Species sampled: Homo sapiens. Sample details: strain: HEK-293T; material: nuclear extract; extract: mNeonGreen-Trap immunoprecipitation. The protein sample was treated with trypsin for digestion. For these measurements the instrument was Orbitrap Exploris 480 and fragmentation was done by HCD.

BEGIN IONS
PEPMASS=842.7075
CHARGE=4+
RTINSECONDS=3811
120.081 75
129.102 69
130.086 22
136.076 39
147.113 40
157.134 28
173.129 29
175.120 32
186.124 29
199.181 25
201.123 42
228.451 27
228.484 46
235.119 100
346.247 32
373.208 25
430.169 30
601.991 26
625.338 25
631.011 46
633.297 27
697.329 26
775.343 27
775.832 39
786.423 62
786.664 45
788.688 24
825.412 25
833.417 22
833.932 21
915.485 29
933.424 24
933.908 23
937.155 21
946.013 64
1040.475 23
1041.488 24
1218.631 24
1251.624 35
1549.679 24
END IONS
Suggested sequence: LIPHVTSAISTELDPHGMSASPSVISRPIVQK (confidence 0.60); or other (confidence 0.40)
Neutral mass: 3366.801 Da
Assigned peaks: y1-H2O at 129.102, y1-NH3 at 130.086, y1 at 147.113, a2 at 199.181, b12^2 at 625.338, y18^3 at 631.011, y18^2 at 946.013, y23^2 at 1218.631